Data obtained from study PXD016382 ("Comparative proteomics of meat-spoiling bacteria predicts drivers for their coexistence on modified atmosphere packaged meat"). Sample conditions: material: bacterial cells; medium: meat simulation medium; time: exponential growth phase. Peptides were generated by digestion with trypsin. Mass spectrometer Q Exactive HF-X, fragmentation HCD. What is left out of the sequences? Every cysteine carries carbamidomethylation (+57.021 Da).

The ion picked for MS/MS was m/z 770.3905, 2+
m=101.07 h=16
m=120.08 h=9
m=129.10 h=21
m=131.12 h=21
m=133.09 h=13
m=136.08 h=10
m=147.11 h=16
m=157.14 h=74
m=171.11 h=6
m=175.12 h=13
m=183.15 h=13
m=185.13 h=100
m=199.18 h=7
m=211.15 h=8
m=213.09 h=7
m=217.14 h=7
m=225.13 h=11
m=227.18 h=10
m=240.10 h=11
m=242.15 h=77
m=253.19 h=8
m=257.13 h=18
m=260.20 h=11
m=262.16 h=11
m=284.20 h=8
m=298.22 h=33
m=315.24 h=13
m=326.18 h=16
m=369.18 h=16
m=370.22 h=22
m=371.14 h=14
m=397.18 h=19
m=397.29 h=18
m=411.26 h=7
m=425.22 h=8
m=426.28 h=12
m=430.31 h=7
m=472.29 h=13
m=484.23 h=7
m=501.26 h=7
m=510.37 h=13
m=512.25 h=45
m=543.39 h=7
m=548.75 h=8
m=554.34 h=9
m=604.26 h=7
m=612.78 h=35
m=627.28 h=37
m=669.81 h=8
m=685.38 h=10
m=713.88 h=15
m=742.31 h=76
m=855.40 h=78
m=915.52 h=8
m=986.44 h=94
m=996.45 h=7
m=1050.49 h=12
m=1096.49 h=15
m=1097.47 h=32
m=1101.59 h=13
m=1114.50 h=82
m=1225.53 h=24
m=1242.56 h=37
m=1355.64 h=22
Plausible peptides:
1. AILQQMIDDSYSR [0.99]
Molecular formula: C65H106N18O23S
Precursor mass error: +17.2 ppm
Bond coverage: 11 of 12
From protein: Signal peptide peptidase SppA (sppA, A0A2R7ZZX1)
Peak identities: imm(Q) = 101.07, imm(Y) = 136.08, a2 = 157.14, y1 = 175.12, b2 = 185.13, int IL-CO = 199.18, int IL = 227.18, int LQ = 242.15, int QQ = 257.13, y2 = 262.16, b3 = 298.22, int LQQ = 370.22, y3 = 425.22, b4 = 426.28, int LQQM = 501.26, y4 = 512.25, y9-H2O++ = 548.75, y10-H2O++ = 612.78, y5 = 627.28, y11-NH3++ = 669.81, b6 = 685.38, y6 = 742.31, y7 = 855.40, y8 = 986.44, y9-H2O = 1096.49, y9-NH3 = 1097.47, y9 = 1114.50, y10-NH3 = 1225.53, y10 = 1242.56, y11 = 1355.64